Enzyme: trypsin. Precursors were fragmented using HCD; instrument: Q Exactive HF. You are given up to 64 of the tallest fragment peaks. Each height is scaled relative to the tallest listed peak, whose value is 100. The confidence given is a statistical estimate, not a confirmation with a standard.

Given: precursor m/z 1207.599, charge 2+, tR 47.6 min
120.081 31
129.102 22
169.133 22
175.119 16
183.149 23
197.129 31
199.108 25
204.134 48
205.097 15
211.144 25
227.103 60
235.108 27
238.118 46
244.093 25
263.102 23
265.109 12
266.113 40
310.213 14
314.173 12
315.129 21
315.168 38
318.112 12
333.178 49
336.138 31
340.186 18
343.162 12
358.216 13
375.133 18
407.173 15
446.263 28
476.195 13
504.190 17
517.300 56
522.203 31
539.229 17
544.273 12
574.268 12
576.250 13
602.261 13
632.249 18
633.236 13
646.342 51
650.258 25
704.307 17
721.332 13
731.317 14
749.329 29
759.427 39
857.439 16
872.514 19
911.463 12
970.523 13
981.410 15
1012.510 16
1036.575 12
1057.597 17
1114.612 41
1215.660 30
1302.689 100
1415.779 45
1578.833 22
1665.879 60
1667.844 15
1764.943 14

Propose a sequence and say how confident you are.
FGMADQVSYISTGGGALLEAIEGK
ID confidence: 99%

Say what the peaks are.
204.134 y2
333.178 y3
446.263 y4
517.300 y5
646.342 y6
759.427 y7
872.514 y8
1057.597 y11
1114.612 y12
1215.660 y13
1302.689 y14
1415.779 y15
1578.833 y16
1665.879 y17
1764.943 y18
205.097 b2
336.138 b3
407.173 b4
522.203 b5
650.258 b6
749.329 b7
129.102 y1-18
315.168 y3-18
504.190 b5-18
632.249 b6-18
633.236 b6-17
731.317 b7-18
981.410 b9-18
721.332 a7
244.093 internal DQ
314.173 internal LEA
315.129 internal ADQ
318.112 internal MAD
343.162 internal DQV
375.133 internal GMAD
120.081 immonium F

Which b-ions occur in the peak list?
b2, b3, b4, b5, b6 and b7.

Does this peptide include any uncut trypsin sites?
Missed cleavages: none.

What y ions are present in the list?
y2, y3, y4, y5, y6, y7, y8, y11, y12, y13, y14, y15, y16, y17 and y18.

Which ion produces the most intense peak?
m/z 1302.689 is identified as y14, representing the last 14 residues (STGGGALLEAIEGK), charge 1+.